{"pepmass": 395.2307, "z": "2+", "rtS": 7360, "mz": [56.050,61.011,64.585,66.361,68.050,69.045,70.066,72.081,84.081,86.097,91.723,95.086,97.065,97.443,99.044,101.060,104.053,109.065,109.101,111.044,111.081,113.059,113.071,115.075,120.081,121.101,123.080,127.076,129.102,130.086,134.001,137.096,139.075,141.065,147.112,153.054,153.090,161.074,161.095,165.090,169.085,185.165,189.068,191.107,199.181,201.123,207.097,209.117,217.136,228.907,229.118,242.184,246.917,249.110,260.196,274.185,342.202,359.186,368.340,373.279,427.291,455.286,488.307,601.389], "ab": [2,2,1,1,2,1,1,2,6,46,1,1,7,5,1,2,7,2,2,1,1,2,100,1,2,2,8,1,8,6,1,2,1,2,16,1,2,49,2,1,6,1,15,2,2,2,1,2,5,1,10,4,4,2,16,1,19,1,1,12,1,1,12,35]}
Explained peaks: 161.074 -> a2, 86.097 -> Imm-L/I, 601.389 -> y5, 342.202 -> LDL internal, 147.112 -> y1, 260.196 -> y2, 189.068 -> b2, 488.307 -> y4, 373.279 -> y3, 229.118 -> LD internal, 129.102 -> y1-H2O, 104.053 -> Imm-M, 84.081 -> Imm-K-NH3, 130.086 -> y1-NH3, 242.184 -> y2-H2O, 201.123 -> LD-CO internal, 455.286 -> LDLL internal
Candidate sequences: {"GMLDLLK": "strong"}
Theoretical neutral mass: 788.4466 Da
Bond coverage: 5 of 6
Protein's organism: Mus musculus

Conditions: The sample under study is from Mus musculus. Recorded for this sample: material: whole brain lysate immunoprecipitate; treatment: anti-Gαo IP, GDP; dose: 100 µM nucleotide; extract: gel plug in-gel tryptic digest. Digestion: trypsin. For these measurements the instrument was Q Exactive Plus and fragmentation was done by HCD.